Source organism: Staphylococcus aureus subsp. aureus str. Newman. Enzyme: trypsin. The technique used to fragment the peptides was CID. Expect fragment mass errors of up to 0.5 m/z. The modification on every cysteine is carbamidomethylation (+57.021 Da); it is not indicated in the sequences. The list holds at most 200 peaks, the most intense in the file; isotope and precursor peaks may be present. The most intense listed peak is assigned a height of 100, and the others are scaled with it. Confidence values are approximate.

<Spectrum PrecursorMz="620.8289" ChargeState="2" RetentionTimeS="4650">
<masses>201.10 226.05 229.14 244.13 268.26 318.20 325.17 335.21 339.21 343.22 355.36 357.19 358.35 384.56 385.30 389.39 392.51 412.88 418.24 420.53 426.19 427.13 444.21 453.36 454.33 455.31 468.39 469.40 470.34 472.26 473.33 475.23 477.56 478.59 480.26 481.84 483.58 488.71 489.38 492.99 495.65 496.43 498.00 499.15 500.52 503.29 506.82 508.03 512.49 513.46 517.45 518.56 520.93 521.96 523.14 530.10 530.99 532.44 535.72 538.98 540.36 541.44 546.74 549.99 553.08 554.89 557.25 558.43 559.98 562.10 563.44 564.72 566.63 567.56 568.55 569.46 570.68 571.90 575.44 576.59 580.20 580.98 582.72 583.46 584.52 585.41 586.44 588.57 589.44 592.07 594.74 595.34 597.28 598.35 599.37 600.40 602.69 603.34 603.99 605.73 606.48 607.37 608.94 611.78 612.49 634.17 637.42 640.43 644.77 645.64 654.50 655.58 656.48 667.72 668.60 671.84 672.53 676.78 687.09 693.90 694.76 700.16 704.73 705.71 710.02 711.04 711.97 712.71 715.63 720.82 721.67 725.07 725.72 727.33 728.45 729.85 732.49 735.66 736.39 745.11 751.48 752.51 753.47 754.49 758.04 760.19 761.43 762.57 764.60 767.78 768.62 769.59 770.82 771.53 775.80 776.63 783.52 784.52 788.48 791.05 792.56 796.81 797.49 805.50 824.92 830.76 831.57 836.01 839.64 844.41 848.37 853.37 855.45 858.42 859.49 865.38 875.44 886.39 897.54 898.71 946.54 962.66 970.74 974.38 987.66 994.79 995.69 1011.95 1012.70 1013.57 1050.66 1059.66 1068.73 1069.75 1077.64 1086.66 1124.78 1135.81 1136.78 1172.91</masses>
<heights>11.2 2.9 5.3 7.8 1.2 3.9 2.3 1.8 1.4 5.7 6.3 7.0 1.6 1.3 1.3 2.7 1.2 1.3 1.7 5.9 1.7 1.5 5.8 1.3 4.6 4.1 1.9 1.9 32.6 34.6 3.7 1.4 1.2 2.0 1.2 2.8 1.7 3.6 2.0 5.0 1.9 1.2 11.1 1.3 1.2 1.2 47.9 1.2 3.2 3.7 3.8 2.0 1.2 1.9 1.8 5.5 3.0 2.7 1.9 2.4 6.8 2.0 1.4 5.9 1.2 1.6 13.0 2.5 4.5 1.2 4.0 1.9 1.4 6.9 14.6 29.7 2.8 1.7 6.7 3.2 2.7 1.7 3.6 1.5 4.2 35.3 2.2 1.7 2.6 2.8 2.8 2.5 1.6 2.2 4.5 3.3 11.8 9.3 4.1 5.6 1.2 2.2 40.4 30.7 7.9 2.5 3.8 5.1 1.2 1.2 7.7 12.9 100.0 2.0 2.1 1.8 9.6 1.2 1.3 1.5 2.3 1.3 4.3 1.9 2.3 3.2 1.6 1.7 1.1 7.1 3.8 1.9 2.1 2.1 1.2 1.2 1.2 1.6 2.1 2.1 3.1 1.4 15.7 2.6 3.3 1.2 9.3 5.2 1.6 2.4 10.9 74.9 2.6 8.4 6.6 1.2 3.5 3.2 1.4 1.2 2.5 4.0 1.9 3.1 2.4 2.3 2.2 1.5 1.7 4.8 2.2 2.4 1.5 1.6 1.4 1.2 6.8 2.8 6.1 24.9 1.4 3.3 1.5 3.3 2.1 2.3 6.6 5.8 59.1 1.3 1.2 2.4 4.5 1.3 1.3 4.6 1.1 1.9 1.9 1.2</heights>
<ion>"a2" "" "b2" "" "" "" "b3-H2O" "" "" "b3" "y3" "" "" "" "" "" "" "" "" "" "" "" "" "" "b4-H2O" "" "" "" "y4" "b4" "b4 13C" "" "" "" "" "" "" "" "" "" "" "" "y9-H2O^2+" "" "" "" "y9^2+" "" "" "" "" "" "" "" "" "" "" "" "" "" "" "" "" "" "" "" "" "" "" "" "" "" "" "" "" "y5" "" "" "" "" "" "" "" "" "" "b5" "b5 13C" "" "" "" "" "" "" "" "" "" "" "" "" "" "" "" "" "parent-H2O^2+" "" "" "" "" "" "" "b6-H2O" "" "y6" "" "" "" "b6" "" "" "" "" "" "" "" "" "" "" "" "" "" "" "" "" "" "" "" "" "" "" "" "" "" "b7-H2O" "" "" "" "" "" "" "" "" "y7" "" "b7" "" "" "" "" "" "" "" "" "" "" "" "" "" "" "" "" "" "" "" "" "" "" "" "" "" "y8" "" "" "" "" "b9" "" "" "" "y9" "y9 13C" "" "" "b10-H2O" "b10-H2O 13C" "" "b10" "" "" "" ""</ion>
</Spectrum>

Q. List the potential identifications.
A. DINELSVDTVK[Label:13C(6)15N(2)]
Confidence: 0.99

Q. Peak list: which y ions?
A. y3, y4, y5, y6, y7, y8 and y9.

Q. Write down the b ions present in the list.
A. b2, b3, b4, b5, b6, b7, b9 and b10.

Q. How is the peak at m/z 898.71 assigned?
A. At m/z 898.71 the ion is y8, which denotes the last 8 residues (ELSVDTVK), charge 1+.

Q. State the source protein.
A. Transaldolase (NWMN_1672, A0A0H3K955), residues 213 to 223.